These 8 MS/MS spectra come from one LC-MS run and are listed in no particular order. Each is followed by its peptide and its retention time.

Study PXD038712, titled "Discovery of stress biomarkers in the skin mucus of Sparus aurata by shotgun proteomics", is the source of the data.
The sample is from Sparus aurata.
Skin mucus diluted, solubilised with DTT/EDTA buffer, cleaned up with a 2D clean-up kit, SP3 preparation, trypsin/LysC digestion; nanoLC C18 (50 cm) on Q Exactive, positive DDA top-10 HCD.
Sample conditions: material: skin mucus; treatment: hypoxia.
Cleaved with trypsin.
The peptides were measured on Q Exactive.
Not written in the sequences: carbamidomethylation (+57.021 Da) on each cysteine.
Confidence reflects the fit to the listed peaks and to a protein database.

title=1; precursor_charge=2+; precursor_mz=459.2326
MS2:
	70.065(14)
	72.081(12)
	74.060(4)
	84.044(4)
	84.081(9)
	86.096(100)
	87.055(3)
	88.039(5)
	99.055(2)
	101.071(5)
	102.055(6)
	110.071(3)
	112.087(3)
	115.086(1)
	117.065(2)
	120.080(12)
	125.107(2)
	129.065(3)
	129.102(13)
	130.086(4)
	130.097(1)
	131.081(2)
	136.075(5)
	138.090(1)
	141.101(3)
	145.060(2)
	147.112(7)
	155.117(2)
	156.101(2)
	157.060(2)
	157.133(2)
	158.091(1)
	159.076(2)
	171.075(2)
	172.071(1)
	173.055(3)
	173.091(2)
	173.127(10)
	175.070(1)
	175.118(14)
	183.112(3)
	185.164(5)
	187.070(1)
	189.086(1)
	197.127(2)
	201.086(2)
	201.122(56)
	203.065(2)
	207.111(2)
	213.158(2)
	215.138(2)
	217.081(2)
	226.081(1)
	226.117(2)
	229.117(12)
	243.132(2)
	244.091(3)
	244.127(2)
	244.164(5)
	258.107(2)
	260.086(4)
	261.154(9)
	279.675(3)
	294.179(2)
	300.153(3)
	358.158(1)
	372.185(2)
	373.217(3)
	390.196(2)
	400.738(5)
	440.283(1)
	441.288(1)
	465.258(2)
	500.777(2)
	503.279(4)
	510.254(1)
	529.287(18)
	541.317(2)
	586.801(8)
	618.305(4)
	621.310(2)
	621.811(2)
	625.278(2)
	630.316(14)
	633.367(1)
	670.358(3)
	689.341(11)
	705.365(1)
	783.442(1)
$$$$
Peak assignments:
| m/z | ion |
|---|---|
| 84.044 | imm. E-H2O |
| 84.081 | imm. K-NH3 |
| 86.096 | imm. L/I |
| 87.055 | imm. N |
| 88.039 | a1 |
| 102.055 | imm. E |
| 129.102 | y1-H2O |
| 130.086 | y1-NH3 |
| 147.112 | y1 |
| 159.076 | internal-AD-CO |
| 187.070 | internal-AD |
| 201.122 | a2 |
| 215.138 | internal-LE-CO |
| 226.081 | internal-EN-H2O |
| 229.117 | b2 |
| 243.132 | internal-LE |
| 244.091 | internal-EN |
| 244.127 | y2-NH3 |
| 261.154 | y2 |
| 300.153 | b3 |
| 358.158 | internal-DLE |
| 372.185 | y3-H2O |
| 390.196 | y3 |
| 503.279 | y4 |
| 510.254 | b5-H2O |
| 618.305 | y5 |
| 689.341 | y6 |
Candidate: DLADLENK
Reliability: 99%
Recorded at 47.8 min

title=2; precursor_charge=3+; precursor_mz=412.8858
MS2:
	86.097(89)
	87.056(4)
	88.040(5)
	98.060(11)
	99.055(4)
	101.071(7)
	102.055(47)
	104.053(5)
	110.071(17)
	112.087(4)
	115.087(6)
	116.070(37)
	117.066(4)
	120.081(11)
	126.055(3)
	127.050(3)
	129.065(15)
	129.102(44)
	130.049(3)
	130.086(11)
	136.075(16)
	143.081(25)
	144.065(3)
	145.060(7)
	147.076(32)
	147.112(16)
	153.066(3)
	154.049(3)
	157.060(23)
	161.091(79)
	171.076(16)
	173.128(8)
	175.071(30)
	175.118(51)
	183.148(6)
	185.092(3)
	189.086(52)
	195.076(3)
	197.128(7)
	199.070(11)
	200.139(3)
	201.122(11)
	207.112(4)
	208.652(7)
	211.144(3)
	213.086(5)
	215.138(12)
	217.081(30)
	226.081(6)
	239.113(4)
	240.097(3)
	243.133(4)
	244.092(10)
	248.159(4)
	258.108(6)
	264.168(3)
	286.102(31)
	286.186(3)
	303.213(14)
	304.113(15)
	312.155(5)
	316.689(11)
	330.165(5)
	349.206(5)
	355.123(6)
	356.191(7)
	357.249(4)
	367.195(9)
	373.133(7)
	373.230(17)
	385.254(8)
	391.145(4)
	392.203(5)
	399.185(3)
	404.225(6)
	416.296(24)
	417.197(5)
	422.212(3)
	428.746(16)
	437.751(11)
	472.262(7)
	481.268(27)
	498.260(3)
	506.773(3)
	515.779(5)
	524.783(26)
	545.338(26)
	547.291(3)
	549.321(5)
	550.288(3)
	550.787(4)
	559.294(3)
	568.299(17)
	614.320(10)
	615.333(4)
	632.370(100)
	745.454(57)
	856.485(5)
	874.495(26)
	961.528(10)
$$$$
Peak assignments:
| m/z | ion |
|---|---|
| 86.097 | imm. L/I |
| 102.055 | imm. E |
| 112.087 | imm. R-NH3 |
| 147.076 | internal-SS-CO |
| 157.060 | internal-SS-H2O |
| 161.091 | a2 |
| 171.076 | b2-H2O |
| 173.128 | internal-LS-CO |
| 175.071 | internal-SS |
| 175.118 | y1 |
| 189.086 | b2 |
| 199.070 | internal-SE-H2O |
| 200.139 | y3-NH3^2 |
| 201.122 | internal-LS |
| 208.652 | y3^2 |
| 215.138 | internal-EL-CO |
| 217.081 | internal-SE |
| 243.133 | internal-EL |
| 258.108 | b3-H2O |
| 264.168 | y4-H2O^2 |
| 286.102 | internal-SSE-H2O |
| 286.186 | y2-NH3 |
| 303.213 | y2 |
| 304.113 | internal-SSE |
| 312.155 | internal-SEL-H2O |
| 316.689 | y5^2 |
| 330.165 | internal-SEL |
| 373.230 | y6^2 |
| 391.145 | internal-SSSE |
| 416.296 | y3 |
| 417.197 | internal-SSEL |
| 428.746 | y7-H2O^2 |
| 437.751 | y7^2 |
| 472.262 | y8-H2O^2 |
| 481.268 | y8^2 |
| 515.779 | y9-H2O^2 |
| 524.783 | y9^2 |
| 545.338 | y4 |
| 559.294 | y10-H2O^2 |
| 568.299 | y10^2 |
| 632.370 | y5 |
| 745.454 | y6 |
| 856.485 | y7-H2O |
| 874.495 | y7 |
| 961.528 | y8 |
Candidate: TSSSELSELKR
Reliability: 99%
Recorded at 27.3 min

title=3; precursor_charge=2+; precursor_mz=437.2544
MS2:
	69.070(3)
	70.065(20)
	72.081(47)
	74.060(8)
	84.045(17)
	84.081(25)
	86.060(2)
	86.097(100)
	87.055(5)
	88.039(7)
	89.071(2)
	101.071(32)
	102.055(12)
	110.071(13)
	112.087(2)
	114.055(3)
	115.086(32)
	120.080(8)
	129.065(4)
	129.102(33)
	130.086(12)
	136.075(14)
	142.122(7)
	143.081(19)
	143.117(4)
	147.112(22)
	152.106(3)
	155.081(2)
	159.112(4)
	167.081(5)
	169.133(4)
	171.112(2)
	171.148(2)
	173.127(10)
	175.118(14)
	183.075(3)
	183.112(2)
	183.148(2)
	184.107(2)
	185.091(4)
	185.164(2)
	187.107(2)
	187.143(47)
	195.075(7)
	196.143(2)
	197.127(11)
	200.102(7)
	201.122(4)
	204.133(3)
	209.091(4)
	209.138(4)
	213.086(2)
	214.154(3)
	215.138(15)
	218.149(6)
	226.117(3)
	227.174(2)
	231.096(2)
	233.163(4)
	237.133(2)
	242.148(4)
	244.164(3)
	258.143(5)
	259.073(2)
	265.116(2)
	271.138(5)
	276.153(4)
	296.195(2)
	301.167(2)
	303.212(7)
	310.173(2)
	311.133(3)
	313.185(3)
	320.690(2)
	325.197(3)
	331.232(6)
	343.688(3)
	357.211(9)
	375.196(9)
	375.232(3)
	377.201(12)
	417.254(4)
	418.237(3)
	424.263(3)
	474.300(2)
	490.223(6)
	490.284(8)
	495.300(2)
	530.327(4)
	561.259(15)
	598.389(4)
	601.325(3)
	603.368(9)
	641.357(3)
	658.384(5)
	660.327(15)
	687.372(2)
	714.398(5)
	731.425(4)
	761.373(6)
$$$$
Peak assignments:
| m/z | ion |
|---|---|
| 74.060 | imm. T |
| 84.045 | imm. E-H2O |
| 84.081 | imm. K-NH3 |
| 86.097 | imm. L/I |
| 101.071 | imm. Q |
| 102.055 | imm. E |
| 115.086 | a2 |
| 129.102 | y1-H2O |
| 130.086 | y1-NH3 |
| 143.081 | b2 |
| 147.112 | y1 |
| 237.133 | y4-NH3^2 |
| 258.143 | y2-H2O |
| 271.138 | b3 |
| 276.153 | y2 |
| 313.185 | internal-AQL |
| 357.211 | y6-H2O^2 |
| 377.201 | y3 |
| 490.284 | y4 |
| 603.368 | y5 |
| 714.398 | y6-NH3 |
| 731.425 | y6 |
Candidate: AAQLLTEK
Reliability: 99%
Recorded at 28.3 min

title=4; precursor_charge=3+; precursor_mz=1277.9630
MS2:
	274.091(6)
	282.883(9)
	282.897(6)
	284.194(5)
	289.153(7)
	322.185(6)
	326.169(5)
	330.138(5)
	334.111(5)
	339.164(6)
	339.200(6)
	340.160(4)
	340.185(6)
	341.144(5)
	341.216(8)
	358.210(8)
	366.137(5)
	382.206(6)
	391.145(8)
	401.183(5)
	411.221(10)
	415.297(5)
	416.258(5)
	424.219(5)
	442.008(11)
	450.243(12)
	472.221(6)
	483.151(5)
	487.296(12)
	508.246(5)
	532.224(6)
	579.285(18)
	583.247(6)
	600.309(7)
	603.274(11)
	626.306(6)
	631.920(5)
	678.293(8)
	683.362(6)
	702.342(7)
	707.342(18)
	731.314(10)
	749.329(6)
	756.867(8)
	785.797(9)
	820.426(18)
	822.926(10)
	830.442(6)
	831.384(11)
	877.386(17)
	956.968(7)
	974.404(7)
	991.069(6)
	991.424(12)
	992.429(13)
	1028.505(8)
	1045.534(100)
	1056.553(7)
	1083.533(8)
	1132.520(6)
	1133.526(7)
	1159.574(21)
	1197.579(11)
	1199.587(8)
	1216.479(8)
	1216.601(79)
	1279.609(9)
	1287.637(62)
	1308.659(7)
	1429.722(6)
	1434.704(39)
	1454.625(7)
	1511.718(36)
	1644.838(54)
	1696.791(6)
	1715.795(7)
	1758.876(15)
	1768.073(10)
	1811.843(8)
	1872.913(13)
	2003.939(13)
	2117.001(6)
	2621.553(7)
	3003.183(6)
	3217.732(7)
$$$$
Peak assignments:
| m/z | ion |
|---|---|
| 322.185 | y2 |
| 339.200 | internal-PQL |
| 340.160 | internal-QNP |
| 340.185 | internal-PEL |
| 341.144 | internal-NPE |
| 341.216 | internal-QVL |
| 358.210 | internal-PLF |
| 391.145 | internal-MMQ |
| 411.221 | internal-PELA |
| 450.243 | y3 |
| 579.285 | y4 |
| 600.309 | internal-PLFAGN |
| 626.306 | internal-PELASQ |
| 678.293 | b6 |
| 707.342 | y5 |
| 731.314 | b7-H2O |
| 749.329 | b7 |
| 820.426 | y6 |
| 822.926 | y14^2 |
| 877.386 | b8 |
| 974.404 | b9-NH3 |
| 991.424 | b9 |
| 992.429 | b9+i |
| 1028.505 | y8-NH3 |
| 1045.534 | y8 |
| 1159.574 | y9 |
| 1216.601 | y10 |
| 1287.637 | y11 |
| 1434.704 | y12 |
| 1644.838 | y14 |
| 1715.795 | b16 |
| 1758.876 | y15 |
| 1811.843 | b17-NH3 |
| 1872.913 | y16 |
Candidate: SMMQSLAQNPELASQVLMNNPLFAGNPQLQEQFR
Reliability: 99%
Recorded at 148.3 min

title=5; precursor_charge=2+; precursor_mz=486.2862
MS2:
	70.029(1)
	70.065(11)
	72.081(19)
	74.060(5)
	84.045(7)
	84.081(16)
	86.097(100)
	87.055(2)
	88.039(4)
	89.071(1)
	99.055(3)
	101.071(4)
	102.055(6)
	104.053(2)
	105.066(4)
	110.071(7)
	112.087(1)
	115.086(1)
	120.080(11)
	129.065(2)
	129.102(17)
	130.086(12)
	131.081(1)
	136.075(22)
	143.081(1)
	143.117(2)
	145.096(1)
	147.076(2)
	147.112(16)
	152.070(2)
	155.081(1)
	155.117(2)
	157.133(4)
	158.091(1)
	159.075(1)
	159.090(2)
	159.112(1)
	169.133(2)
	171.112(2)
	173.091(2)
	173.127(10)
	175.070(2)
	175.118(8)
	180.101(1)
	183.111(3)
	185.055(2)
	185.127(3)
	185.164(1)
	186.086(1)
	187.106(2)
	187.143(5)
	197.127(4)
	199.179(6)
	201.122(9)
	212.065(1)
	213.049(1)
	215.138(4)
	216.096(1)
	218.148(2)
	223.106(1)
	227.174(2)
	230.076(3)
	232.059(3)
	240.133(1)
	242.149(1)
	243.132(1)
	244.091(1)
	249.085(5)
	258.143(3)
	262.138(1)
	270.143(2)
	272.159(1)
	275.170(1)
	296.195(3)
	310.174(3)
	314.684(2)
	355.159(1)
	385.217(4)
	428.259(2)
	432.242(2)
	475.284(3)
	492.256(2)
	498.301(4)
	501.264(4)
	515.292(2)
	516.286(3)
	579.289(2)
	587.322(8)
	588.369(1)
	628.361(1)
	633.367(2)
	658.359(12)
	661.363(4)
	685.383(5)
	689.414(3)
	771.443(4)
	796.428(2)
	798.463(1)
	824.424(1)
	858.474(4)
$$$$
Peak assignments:
| m/z | ion |
|---|---|
| 86.097 | imm. L/I |
| 87.055 | imm. N |
| 112.087 | imm. R-NH3 |
| 158.091 | y1-NH3 |
| 173.127 | a2 |
| 175.118 | y1 |
| 183.111 | b2-H2O |
| 201.122 | b2 |
| 272.159 | internal-SLA |
| 296.195 | b3-H2O |
| 385.217 | y3-NH3 |
| 516.286 | y4 |
| 587.322 | y5 |
| 658.359 | y6 |
| 771.443 | y7 |
| 858.474 | y8 |
Candidate: LSLAANNLR
Reliability: 99%
Recorded at 50.2 min

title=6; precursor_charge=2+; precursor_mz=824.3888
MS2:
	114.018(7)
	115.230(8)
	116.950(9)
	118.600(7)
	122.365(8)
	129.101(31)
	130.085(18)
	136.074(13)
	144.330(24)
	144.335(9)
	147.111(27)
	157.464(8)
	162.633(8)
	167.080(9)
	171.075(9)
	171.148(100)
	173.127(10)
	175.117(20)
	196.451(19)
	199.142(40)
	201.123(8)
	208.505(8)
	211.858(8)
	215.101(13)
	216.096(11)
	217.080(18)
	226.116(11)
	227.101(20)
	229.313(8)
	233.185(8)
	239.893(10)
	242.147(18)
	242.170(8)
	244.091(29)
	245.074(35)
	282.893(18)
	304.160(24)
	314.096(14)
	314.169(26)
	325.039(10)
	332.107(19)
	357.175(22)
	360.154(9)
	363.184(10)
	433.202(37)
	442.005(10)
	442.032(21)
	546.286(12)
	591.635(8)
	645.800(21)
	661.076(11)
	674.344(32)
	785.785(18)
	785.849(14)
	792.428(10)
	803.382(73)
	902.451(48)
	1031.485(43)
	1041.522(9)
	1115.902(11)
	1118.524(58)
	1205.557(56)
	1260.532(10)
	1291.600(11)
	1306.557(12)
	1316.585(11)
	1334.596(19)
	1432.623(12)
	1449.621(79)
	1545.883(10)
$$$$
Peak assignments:
| m/z | ion |
|---|---|
| 171.148 | a2 |
| 175.117 | y1 |
| 199.142 | b2 |
| 215.101 | internal-VD |
| 217.080 | internal-ES |
| 242.147 | internal-QI |
| 245.074 | internal-DE |
| 304.160 | y2 |
| 314.096 | internal-DES-H2O |
| 314.169 | b3 |
| 332.107 | internal-DES |
| 357.175 | internal-VEQ |
| 433.202 | y3 |
| 546.286 | y4 |
| 674.344 | y5 |
| 803.382 | y6 |
| 902.451 | y7 |
| 1031.485 | y8 |
| 1118.524 | y9 |
| 1205.557 | y10 |
| 1316.585 | y11-H2O |
| 1334.596 | y11 |
| 1449.621 | y12 |
Candidate: VVDESSEVEQIEER
Reliability: 99%
Recorded at 64.9 min

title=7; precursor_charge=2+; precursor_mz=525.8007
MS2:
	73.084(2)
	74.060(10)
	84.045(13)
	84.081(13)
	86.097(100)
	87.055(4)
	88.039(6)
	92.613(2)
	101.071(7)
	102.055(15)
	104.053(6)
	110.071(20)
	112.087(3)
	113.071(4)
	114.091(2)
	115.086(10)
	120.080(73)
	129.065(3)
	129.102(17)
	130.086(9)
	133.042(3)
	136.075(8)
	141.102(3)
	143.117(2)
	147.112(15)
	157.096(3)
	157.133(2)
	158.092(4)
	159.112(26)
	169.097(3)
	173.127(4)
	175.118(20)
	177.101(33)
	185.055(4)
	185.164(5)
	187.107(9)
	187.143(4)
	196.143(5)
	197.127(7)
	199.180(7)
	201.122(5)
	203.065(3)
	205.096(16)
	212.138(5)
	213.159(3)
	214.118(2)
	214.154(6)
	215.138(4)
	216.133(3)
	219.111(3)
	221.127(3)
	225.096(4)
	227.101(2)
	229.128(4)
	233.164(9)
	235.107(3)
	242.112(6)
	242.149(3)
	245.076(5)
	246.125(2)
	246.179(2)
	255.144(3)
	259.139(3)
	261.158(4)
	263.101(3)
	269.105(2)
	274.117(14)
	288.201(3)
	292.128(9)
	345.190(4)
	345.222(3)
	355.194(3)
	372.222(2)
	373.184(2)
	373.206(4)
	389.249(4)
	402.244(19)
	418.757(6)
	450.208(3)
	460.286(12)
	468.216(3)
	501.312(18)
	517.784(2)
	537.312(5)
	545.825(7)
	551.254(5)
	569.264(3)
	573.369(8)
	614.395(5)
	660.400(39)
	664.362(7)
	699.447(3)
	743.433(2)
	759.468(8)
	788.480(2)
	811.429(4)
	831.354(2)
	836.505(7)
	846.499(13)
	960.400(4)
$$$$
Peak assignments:
| m/z | ion |
|---|---|
| 74.060 | imm. T |
| 86.097 | imm. L/I |
| 112.087 | imm. R-NH3 |
| 120.080 | imm. F |
| 158.092 | y1-NH3 |
| 159.112 | internal-SV-CO |
| 169.097 | internal-SV-H2O |
| 173.127 | internal-SL-CO |
| 175.118 | y1 |
| 177.101 | a2 |
| 187.107 | internal-SV |
| 187.143 | internal-TL-CO |
| 197.127 | internal-TL-H2O |
| 201.122 | internal-SL |
| 205.096 | b2 |
| 215.138 | internal-TL |
| 235.107 | internal-FS |
| 274.117 | b3-H2O |
| 288.201 | y2 |
| 292.128 | b3 |
| 372.222 | y3-NH3 |
| 373.184 | b4-H2O |
| 373.206 | internal-SLAT |
| 389.249 | y3 |
| 460.286 | y4 |
| 573.369 | y5 |
| 660.400 | y6 |
| 759.468 | y7 |
| 846.499 | y8 |
Candidate: GFSVSLATLR
Reliability: 99%
Recorded at 99.8 min

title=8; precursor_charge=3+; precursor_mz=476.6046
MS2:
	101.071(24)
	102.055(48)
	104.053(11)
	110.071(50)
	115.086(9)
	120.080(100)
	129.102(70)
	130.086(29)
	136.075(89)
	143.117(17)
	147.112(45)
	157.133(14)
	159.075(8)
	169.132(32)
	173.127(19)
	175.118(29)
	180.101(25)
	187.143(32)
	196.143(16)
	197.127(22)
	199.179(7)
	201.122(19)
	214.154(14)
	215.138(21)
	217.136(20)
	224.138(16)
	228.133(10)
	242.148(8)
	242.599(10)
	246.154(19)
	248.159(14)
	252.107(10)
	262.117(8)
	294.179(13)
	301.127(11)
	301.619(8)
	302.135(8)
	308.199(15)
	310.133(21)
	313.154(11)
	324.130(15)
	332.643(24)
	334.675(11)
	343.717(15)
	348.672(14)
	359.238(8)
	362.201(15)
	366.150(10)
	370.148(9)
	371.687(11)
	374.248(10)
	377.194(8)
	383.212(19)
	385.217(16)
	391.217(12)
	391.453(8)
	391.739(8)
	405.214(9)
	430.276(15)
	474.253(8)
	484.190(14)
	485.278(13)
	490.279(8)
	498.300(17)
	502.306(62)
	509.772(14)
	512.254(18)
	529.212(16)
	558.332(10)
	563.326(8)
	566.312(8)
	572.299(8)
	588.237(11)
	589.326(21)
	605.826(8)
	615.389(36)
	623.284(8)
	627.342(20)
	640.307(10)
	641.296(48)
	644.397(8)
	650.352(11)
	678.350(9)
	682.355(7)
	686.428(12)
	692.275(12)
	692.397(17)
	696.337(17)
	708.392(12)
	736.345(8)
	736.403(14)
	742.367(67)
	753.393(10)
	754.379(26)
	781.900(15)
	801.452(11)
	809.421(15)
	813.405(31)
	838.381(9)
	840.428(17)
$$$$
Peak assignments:
| m/z | ion |
|---|---|
| 101.071 | imm. Q |
| 102.055 | imm. E |
| 129.102 | y1-H2O |
| 130.086 | y1-NH3 |
| 147.112 | y1 |
| 201.122 | y2-NH3 |
| 308.199 | y5^2 |
| 343.717 | y6^2 |
| 371.687 | b6^2 |
| 374.248 | y3 |
| 385.217 | b3 |
| 485.278 | y4-NH3 |
| 498.300 | b4 |
| 502.306 | y4 |
| 605.826 | b10^2 |
| 615.389 | y5 |
| 627.342 | b5 |
| 686.428 | y6 |
| 742.367 | b6 |
| 801.452 | y7 |
| 813.405 | b7 |
Candidate: IRDLEDALQRAK
Reliability: 99%
Likely interfering peptide: QLVPQRDQALIEEHAR/4 at m/z 476.51, with y1 175.118, b2 242.148, y2 246.154, y3 383.212, y4 512.254, y5 641.296, y6 754.379
Recorded at 66.9 min